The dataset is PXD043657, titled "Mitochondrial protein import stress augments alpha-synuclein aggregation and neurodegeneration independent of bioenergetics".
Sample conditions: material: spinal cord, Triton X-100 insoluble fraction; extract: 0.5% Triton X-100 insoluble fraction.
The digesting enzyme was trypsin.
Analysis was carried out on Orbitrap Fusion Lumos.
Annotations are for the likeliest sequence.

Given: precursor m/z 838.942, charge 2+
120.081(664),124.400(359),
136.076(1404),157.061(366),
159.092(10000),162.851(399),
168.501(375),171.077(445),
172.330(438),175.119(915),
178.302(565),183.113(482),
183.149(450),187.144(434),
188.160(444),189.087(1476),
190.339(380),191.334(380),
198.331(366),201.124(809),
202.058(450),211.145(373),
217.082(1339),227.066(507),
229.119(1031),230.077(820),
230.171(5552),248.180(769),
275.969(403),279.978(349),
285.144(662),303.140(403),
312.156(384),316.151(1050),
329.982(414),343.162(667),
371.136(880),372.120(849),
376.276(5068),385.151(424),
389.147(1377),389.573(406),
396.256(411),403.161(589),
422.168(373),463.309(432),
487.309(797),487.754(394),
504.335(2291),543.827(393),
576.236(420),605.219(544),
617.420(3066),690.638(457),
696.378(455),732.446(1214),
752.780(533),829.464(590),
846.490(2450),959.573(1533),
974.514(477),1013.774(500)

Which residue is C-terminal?
Lysine (K)

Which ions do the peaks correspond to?
159.092  Imm-W
189.087  a2
201.124  int DL-CO
217.082  b2
229.119  int DL
230.077  int ND
230.171  whole tag
316.151  int SDL
343.162  int LND
371.136  int WSD-H2O
376.276  y1
385.151  b3-H2O
389.147  int WSD
403.161  b3
487.309  y2-NH3
504.335  y2
605.219  b5
617.420  y3
732.446  y4
829.464  y5-NH3
846.490  y5
959.573  y6

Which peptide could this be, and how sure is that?
SEWSDLLNDLQK[TMT6plex]
How sure: 99%
Also possible: nothing close

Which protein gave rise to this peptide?
ATP-dependent 6-phosphofructokinase, muscle type (Pfkm, P47857), residues 130 to 141.

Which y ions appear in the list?
y1, y2, y3, y4, y5 and y6.

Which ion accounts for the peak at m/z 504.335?
That peak, m/z 504.335, is y2: the last 2 residues (QK), charge 1+.